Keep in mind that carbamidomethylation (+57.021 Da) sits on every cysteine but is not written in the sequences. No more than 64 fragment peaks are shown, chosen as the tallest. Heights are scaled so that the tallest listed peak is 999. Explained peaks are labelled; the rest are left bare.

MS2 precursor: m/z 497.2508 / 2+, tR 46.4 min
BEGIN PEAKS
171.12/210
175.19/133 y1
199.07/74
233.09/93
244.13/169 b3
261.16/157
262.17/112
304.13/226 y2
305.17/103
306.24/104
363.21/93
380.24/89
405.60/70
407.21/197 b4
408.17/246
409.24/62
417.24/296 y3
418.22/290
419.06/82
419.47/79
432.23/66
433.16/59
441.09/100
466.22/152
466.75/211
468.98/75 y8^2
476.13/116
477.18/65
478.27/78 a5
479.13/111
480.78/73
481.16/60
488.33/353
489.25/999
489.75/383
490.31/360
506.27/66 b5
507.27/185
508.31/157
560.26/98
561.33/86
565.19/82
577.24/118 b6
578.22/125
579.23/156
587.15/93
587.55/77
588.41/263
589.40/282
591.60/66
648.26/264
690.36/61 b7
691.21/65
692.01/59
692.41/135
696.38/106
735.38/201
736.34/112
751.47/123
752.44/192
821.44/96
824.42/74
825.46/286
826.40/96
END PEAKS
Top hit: GGEYVALER (90%)
Modified residues: none
Chemical formula: C43H68N12O15
Calculated monoisotopic mass: 992.4927 Da
Explained intensity: 14%
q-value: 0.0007
Protein match: AMP-dependent synthetase/ligase domain-containing protein (AB1Y20_017771, A0AB34JMP8)
Residues: 649-657
Organism: Prymnesium parvum
Order taken from the database: G2-E3

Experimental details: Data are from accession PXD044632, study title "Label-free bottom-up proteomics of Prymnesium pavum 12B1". The sample analysed here came from Prymnesium parvum. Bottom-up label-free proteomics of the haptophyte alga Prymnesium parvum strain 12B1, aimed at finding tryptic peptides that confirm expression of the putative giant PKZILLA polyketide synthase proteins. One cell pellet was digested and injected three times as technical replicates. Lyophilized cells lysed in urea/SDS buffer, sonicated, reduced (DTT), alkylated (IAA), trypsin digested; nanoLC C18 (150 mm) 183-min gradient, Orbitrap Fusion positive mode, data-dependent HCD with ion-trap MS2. Sample conditions: strain: 12B1; material: lyophilized cell pellet; extract: tryptic peptides (urea/SDS lysate). Protease for the digest: trypsin. MS instrument: Orbitrap Fusion | fragmentation: CID. Fragments were measured at unit resolution, so match them within 0.5 m/z.